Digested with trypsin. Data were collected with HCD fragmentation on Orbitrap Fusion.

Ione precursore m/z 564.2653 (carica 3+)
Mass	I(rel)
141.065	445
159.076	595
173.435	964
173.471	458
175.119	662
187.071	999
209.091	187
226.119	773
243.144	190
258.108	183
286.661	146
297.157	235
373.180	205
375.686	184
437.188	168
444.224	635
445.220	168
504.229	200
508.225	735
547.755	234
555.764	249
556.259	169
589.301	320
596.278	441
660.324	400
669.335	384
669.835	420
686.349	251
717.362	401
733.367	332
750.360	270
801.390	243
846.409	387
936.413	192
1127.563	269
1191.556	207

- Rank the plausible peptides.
  GEANKPSAADNKAM(+15.99)DR 99%

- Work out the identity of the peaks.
  159.076: a2; 175.119: y1; 187.071: b2; 243.144: internal NK; 258.108: b3; 375.686: y6++; 437.188: y3; 444.224: y4-CH4SO; 504.229: y9++; 508.225: y4; 547.755: y10++; 596.278: y11++; 660.324: y12++; 750.360: y6; 801.390: y7-CH4SO; 936.413: y8; 1191.556: y11